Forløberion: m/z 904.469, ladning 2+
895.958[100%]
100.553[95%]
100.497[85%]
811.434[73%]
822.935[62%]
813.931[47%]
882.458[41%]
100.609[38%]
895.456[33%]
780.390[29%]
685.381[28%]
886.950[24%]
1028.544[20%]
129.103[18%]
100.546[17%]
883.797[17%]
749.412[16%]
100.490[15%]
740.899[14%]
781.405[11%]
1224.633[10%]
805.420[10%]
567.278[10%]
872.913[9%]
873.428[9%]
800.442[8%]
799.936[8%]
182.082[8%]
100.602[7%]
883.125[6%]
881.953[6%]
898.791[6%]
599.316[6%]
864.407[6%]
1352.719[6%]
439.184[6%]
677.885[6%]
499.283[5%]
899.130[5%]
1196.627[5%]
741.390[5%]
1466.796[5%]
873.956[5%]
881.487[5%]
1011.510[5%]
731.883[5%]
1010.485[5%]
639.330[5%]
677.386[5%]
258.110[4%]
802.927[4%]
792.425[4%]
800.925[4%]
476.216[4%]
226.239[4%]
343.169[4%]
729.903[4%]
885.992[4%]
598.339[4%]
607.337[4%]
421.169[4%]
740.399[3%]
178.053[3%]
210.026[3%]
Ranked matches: {"GERRVTVTEGGVKQEY": "99%"}
Modifications: none
Elemental formula: C76H126N24O27
Matched intensity: 44%
Backbone bonds with an ion: 10 of 15
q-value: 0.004
From protein: RNA 2'-O-methyltransferase FBLL1 (FBLL1, A6NHQ2)
Position in protein: 131-146
Measured neutral mass: 1806.923 Da
Order not shown by the fragments: G1-E2, T6-V7, T8-E9, G10-V12
Peak annotations: precursor-NH3 2+ at 895.958; y14 2+ at 811.434; b15 2+ at 813.931; precursor-H2O 2+ at 895.456; y7 at 780.390; b13 2+ at 685.381; b9 at 1028.544; b14 2+ at 749.412; b14-NH3 2+ at 740.899; b12-NH3 at 1224.633; b15-NH3 2+ at 805.420; y4 at 567.278; y1 at 182.082; b13-NH3 at 1352.719; y3 at 439.184; b4 at 499.283; b8-H2O at 881.487; b9-NH3 at 1011.510; y9 at 1010.485; internal-QE at 258.110; y14-NH3 2+ at 802.927; b3 at 343.169; b5 at 598.339; y3-H2O at 421.169; b14-H2O 2+ at 740.399

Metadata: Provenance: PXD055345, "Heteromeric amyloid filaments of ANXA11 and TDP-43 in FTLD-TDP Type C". The biological material was derived from Homo sapiens. Recorded for this sample: material: prefrontal cortex, sarkosyl-insoluble filament extract; clinical group: FTLD-TDP type C; extract: sarkosyl-insoluble, chymotrypsin digest; fraction: 2. Peptides were produced with chymotrypsin as the protease. Peptides were fragmented with HCD and the spectra were recorded on Q Exactive Plus.